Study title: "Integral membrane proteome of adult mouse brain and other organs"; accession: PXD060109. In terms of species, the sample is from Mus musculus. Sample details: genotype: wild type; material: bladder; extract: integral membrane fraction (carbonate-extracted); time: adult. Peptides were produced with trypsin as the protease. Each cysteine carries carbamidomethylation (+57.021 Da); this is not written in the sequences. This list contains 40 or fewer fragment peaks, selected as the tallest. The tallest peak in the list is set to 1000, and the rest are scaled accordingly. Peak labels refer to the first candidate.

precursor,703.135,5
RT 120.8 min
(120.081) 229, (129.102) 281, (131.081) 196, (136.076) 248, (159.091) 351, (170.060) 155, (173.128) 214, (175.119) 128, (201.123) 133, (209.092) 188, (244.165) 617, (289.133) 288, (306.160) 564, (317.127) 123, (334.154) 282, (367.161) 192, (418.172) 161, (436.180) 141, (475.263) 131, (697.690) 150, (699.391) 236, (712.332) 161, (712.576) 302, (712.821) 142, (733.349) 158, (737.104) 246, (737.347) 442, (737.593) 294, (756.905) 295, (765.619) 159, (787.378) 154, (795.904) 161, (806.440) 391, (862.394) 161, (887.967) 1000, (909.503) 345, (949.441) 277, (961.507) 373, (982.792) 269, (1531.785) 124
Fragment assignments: Imm-F = 120.081, y4 3+ = 159.091, y1 = 175.119, b2 = 209.092, b4 = 367.161, b5-H2O = 436.180, y4 = 475.263, y6 = 733.349, y7 = 862.394, y24 3+ = 949.441
Call: (-17.03)-QPGTSLVDADTFHHQVRDDIFSSLEEEGKDR
Confidence in the match: 60%
Measured neutral mass: 3510.639 Da